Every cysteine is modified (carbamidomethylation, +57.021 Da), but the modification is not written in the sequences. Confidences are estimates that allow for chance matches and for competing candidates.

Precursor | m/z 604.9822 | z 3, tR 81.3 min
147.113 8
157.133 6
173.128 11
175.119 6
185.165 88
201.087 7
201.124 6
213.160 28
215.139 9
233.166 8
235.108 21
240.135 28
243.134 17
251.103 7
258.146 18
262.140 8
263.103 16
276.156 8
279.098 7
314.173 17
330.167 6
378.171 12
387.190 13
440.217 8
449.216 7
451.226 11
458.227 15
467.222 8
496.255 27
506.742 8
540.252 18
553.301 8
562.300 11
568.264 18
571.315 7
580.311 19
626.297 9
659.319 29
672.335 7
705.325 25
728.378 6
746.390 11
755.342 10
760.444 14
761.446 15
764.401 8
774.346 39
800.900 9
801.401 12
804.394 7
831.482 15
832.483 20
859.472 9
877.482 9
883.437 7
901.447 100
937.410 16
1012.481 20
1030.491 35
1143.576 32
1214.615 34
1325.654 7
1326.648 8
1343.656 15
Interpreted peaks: 147.113: y1 +K; 276.156: y2 +E; 568.264: y4 +YE; 705.325: y5 +H; 804.394: y6 +V; 901.447: y7 +P; 451.226: y7 2+; 1030.491: y8 +E; 1143.576: y9 +L; 1214.615: y10 +A; 1343.656: y11 +E; 672.335: y11 2+; 800.900: y14 2+ +GSL; 213.160: b2 +VL; 258.146: y2-H2O; 387.190: y3-H2O; 883.437: y7-H2O; 1012.481: y8-H2O; 506.742: y8-H2O 2+; 1325.654: y11-H2O; 185.165: a2; 173.128: internal SL-CO; 201.087: internal EA; 201.124: internal SL; 314.173: internal LEA; 626.297: internal PVHYE; 755.342: internal PVHYEE; 801.401: y14 2+ isotope; 1326.648: y11-H2O isotope
First choice: VLGSLEALEPVHYEEK 99%
Modified residues: none | Elemental formula: C82H129N19O27 | Theoretical neutral mass: 1811.9305 Da | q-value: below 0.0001 | Protein match: Amine oxidase [flavin-containing] B (MAOB, P27338)
Looks chimeric with: ELSHLPSLYDYSAYR (3+, m/z 605.30): 175.119: y1; 243.134: b2; 330.167: b3; 496.255: y4; 580.311: b5; 659.319: y5; 764.401: b7; 774.346: y6; 877.482: b8; 937.410: y7

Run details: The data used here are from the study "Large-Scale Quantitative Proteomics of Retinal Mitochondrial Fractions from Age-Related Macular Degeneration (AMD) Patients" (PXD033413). Species: Homo sapiens. Recorded for this sample: material: retinal pigment epithelium, organelle-enriched fraction; clinical group: early AMD (Minnesota Grading System stage 2). Digestion: trypsin. Data acquired on Orbitrap Fusion Lumos.